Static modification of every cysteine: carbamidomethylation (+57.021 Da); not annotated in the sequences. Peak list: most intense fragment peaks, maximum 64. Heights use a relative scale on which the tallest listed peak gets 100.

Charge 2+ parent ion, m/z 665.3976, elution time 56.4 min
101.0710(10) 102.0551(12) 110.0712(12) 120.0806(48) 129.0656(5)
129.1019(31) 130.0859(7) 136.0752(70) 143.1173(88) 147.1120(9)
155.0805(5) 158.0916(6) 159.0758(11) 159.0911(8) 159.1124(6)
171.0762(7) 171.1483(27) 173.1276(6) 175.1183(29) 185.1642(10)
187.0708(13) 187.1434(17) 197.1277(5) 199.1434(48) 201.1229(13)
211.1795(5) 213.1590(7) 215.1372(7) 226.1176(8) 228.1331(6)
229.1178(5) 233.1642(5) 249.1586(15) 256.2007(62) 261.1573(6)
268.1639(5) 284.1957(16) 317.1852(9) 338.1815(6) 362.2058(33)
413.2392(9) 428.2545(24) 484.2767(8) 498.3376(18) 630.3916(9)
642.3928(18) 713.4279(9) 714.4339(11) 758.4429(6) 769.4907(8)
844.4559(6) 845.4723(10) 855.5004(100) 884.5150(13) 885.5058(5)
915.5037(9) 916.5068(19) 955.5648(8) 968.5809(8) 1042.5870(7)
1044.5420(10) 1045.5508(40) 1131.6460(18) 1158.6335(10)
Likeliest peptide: VVYLPQASALIR
Est. probability: 0.99
Modified residues: none | Monoisotopic mass: 1328.7816 Da | Error: -0.7 ppm | Share of listed intensity explained: 37% | Bond coverage: 7 of 11 | Source protein: Uncharacterized protein (PTTT1_LOCUS3804, A0A8J9SE19) | Position in protein: 179-190 | Species: Phaeodactylum tricornutum | Observed mass: 1328.781 Da
Explained peaks: immonium Q = 101.07, immonium Y = 136.08, y1-NH3+ = 158.09, a2+ = 171.15, y1+ = 175.12, b2+ = 199.14, b3+ = 362.21, y8++ = 428.25, y6+ = 630.39, y7+ = 758.44, y8+ = 855.50, y9+ = 968.58, b10+ = 1042.59, y10+ = 1131.65

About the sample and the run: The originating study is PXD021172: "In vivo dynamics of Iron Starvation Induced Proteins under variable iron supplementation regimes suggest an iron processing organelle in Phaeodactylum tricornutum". This one is from Phaeodactylum tricornutum. Sample conditions: material: cells. Cleavage enzyme: trypsin. The mass spectrometer was Q Exactive Plus.